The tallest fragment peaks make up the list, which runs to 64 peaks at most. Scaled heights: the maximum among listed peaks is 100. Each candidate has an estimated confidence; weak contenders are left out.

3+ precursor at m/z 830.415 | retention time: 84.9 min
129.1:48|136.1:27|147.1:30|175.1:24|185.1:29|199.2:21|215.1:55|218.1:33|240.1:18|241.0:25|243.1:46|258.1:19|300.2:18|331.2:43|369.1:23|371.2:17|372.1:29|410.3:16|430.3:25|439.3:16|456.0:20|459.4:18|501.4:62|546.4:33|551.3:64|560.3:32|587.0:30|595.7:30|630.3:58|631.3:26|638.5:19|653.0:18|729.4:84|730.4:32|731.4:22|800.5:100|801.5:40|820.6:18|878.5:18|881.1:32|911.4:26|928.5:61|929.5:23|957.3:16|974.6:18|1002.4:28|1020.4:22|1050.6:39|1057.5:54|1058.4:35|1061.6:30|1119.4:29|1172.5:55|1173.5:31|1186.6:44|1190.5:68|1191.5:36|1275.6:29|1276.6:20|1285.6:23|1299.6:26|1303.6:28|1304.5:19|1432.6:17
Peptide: ELM[Oxidation]DNMRNVALEEQAVEAVLAK
Probability: 80%
Runners-up: ELMDNM[Oxidation]RNVALEEQAVEAVLAK [20%]
Fragment assignments under the best match:
- 800.5: y8
- 729.4: y7
- 1190.5: b10
- 501.4: y5
- 928.5: y9
- 630.3: y6
- 1172.5: b10-H2O or b21++
- 215.1: a2
- 1057.5: y10
- 129.1: y1-H2O
- 243.1: b2
- 1186.6: y11
- 331.2: y3
- 801.5: y8 13C
- 1050.6: y19++
- 1191.5: b10 13C
- 1058.4: y10 13C
- 218.1: y2
- 560.3: b9++
- 881.1: b15++
- 730.4: y7 13C
- 147.1: y1
- 595.7: b10++
- 1119.4: b9
- 372.1: b3-H2O
- 1002.4: b8-H2O
- 1303.6: b11
- 631.3: y6 13C
- 911.4: y9-NH3
- 1299.6: y12
- 430.3: y4
- 929.5: y9 13C
- 1285.6: b11-H2O
- 1020.4: b8
- 1304.5: b11 13C
- 1432.6: b12

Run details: The proteins underwent trypsin digestion. The instrument in this experiment was Orbitrap Fusion; ions were fragmented by HCD. Expect fragment mass errors of up to 0.5 m/z.